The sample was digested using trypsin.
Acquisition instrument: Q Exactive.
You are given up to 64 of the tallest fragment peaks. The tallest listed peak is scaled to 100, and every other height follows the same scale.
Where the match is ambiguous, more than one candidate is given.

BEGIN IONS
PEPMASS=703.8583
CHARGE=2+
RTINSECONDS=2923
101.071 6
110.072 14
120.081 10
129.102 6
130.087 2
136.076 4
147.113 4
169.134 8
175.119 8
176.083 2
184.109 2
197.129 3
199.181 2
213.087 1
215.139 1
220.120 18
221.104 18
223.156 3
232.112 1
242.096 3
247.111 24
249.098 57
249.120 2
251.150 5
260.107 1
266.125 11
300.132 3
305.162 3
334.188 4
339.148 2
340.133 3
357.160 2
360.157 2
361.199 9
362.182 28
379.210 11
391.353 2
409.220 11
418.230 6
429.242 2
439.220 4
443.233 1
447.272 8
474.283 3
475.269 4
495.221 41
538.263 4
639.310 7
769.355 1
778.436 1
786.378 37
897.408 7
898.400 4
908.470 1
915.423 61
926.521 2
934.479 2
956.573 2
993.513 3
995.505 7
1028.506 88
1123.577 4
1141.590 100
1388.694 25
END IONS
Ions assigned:
y1 +R: 175.119
y3 +SF: 409.220
y4 +E: 538.263
y5 +T: 639.310
y6 +F: 786.378
y7 +E: 915.423
y8 +I: 1028.506
y9 +L: 1141.590
b2 +QH: 266.125
b3 +L: 379.210
y2-NH3: 305.162
y6-NH3: 769.355
y7-H2O: 897.408
y7-NH3: 898.400
y9-H2O: 1123.577
b2-NH3: 249.098
b3-H2O: 361.199
b3-NH3: 362.182
b4-H2O: 474.283
b4-NH3: 475.269
a1: 101.071
internal HL-CO: 223.156
internal HL: 251.150
imm. H: 110.072
imm. F: 120.081
Proposed peptides: {"QHLIEFTESFR": "high, 99%"}
Elemental formula: C64H95N17O19
Calculated mass: 1405.6990 Da
Precursor error: +2.2 ppm
Intensity explained: 69%
Backbone bonds with an ion: 8 of 10
From protein: Efflux ABC transporter, permease protein (FUT82_12185, A0A0B7GX42)
Neutral mass: 1405.702 Da
Order not shown by the fragments: Q1-H2, S9-F10